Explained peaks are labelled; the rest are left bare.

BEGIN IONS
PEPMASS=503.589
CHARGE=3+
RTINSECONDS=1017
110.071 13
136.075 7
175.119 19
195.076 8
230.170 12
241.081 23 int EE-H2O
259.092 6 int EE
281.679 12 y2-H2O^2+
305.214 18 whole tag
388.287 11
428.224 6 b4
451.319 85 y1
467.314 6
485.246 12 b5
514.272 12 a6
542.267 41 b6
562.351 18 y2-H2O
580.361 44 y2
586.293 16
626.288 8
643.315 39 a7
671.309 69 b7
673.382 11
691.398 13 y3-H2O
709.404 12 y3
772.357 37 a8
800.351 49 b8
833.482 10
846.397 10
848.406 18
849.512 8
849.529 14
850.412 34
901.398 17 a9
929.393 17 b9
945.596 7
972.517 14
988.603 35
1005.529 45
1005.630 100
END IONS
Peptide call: RPSSGGEEEEK[+304.2071]
Estimated probability: 99%
Not ruled out: none
Mods: a TMTpro tag on K11 | Molecular formula: C55[13C]7H102N16[15N]2O25 | Theoretical neutral mass: 1507.7439 Da | Backbone bonds with an ion: 7 of 10 | Protein: Cell cycle and apoptosis regulator protein 2 (Ccar2, Q8VDP4) | Location: 623-633 | Organism: Mus musculus | Precursor neutral mass: 1507.745 Da | Order not fixed by the main ion series: R1-S4

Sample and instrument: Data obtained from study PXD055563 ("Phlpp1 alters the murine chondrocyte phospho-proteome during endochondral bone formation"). The sample under study is from Mus musculus. Proteins were cut into peptides with trypsin. Acquired on Orbitrap Fusion Lumos.